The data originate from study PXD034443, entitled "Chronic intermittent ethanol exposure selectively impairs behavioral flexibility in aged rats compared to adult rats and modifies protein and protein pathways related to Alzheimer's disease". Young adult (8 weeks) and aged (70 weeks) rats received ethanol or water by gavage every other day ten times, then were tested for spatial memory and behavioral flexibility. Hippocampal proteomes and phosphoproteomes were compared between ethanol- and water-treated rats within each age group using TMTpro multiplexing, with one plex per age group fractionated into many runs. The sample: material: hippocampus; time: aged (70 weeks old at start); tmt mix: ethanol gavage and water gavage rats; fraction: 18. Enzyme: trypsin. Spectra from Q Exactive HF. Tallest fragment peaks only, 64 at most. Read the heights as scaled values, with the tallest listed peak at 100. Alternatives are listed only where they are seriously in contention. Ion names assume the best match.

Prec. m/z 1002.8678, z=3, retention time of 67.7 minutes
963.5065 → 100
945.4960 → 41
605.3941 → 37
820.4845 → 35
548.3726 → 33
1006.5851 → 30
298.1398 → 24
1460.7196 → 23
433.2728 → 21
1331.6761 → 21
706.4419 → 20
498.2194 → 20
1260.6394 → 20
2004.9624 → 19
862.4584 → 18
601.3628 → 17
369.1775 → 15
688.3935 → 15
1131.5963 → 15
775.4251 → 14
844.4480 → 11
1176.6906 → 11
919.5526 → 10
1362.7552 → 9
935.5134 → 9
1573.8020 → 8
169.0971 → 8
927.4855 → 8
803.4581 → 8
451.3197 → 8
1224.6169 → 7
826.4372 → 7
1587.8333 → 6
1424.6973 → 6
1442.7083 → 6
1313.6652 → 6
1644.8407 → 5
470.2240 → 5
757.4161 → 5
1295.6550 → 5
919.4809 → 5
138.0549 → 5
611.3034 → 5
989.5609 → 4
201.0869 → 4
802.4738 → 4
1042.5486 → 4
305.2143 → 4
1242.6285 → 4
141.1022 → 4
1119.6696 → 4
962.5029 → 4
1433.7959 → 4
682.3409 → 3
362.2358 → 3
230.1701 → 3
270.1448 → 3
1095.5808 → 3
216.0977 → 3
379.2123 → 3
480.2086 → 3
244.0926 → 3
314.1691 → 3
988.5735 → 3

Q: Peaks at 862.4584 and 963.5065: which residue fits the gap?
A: Delta = 101.0481; match: threonine (T) (residue mass 101.0477).

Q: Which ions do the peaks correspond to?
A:
ion	m/z
y1 +K[TMTpro]	451.3197
y2 +P	548.3726
y3 +G	605.3941
y4 +T	706.4419
y5 +N	820.4845
y6 +V	919.5526
y7 +S	1006.5851
y8 +I	1119.6696
y9 +G	1176.6906
y11 +GE	1362.7552
y12 +A	1433.7959
b1 +[TMTpro]-G	362.2358
b2 +A	433.2728
b4 +PA	601.3628
b5 +S	688.3935
b6 +S	775.4251
b7 +S	862.4584
b8 +T	963.5065
b10 +PA	1131.5963
b11 +E	1260.6394
b12 +A	1331.6761
b13 +E	1460.7196
b14 +L	1573.8020
b15 +A	1644.8407
y5-H2O	802.4738
y5-NH3	803.4581
y7-H2O	988.5735
y7-NH3	989.5609
b6-H2O	757.4161
b7-H2O	844.4480
b8-H2O	945.4960
b9-H2O	1042.5486
b11-H2O	1242.6285
b12-H2O	1313.6652
b13-H2O	1442.7083
a8	935.5134
internal AP-CO	141.1022
internal AP	169.0971
internal AE	201.0869
internal NT	216.0977
internal GEG	244.0926
internal TPA	270.1448
internal PAE	298.1398
internal AEL	314.1691
internal PAEA	369.1775
internal PAEAE	498.2194
internal PAEAEL	611.3034
cleaved tag	305.2143

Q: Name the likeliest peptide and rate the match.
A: [TMTpro]-GAPASSSTPAEAELAGEGISVNTGPK[TMTpro] [99%]

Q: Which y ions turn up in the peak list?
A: y1, y2, y3, y4, y5, y6, y7, y8, y9, y11 and y12.

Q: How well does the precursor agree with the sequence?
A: Against the calculated m/z of 1002.8674, the error is +0.4 ppm.